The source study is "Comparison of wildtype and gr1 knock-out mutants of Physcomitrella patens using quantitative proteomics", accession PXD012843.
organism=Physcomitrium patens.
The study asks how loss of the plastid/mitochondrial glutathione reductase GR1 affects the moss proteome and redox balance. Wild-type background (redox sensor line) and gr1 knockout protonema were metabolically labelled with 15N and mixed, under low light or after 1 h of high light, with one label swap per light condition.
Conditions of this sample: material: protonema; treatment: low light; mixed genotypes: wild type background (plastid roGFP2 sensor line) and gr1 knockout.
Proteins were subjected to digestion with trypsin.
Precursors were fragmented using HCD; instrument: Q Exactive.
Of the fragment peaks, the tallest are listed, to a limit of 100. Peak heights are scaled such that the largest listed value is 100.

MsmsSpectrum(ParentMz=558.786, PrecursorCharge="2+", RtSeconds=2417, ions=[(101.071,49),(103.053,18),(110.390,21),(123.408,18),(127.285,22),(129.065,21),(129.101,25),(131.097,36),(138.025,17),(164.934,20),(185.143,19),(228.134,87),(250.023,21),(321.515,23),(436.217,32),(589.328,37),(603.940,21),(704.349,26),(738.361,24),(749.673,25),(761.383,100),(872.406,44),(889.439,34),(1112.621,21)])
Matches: {"GAVQGDGTGNLK": "highly likely"}
Cleavages seen: 5 of 11; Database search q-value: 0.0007; Source protein: glutamate--tRNA ligase (LOC112278405, A0A2K1L7N5); Protein positions: 100-111; Protein's organism: Physcomitrium patens; Neutral mass: 1115.557 Da; Order taken from the database: G1-A2, G7-K12
Fragment ions: 761.383 y8, 228.134 b3, 101.071 a2, 872.406 y9-NH3, 589.328 y6, 889.439 y9, 436.217 y9-H2O^2+, 704.349 y7, 129.101 y1-H2O, 129.065 b2